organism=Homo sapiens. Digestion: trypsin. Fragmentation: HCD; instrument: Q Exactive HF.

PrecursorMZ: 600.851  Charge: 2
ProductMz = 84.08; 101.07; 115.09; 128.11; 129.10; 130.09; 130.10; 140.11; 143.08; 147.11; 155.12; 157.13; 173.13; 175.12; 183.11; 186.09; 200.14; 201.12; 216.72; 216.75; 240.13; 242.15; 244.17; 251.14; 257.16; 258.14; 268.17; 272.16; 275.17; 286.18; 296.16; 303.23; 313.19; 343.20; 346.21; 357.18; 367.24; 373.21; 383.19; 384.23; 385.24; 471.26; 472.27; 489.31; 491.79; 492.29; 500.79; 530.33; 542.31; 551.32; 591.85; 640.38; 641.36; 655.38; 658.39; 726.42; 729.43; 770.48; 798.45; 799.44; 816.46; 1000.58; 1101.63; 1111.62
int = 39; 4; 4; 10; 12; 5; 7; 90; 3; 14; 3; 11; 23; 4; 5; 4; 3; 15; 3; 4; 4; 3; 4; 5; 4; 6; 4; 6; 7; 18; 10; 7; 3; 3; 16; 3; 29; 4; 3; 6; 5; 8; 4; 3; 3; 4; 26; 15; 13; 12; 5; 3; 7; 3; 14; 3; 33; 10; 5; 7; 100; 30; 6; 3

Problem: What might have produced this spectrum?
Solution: VTK(+56.03)SAQK(+56.03)AQK
Match confidence: 90%

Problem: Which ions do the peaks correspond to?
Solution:
816.46 → y7+
84.08 → immonium K-NH3
729.43 → y6+
1000.58 → y8+
367.24 → b3-H2O+
500.79 → y8++
173.13 → a2+
286.18 → internal-TK(+56.03)
346.21 → y3+
530.33 → y4+
201.12 → b2+
147.11 → y1+
658.39 → y5+
542.31 → y9-H2O++
551.32 → y9++
129.10 → y1-H2O+
471.26 → internal-K(+56.03)SAQ
641.36 → y5-NH3+
275.17 → y2+
799.44 → y7-NH3+
258.14 → y2-NH3+
272.16 → b5++
1101.63 → y9+
384.23 → internal-AQK(+56.03)
183.11 → b2-H2O+
591.85 → precursor-H2O++
798.45 → y7-H2O+
385.24 → b3+
130.09 → y1-NH3+
257.16 → y2-H2O+
373.21 → internal-TK(+56.03)S
101.07 → immonium Q
268.17 → internal-TK(+56.03)-H2O
343.20 → internal-K(+56.03)SA
313.19 → internal-QK(+56.03)
491.79 → y8-H2O++

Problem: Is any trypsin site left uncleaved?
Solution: No missed sites.

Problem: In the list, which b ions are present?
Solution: b2, b3 and b5.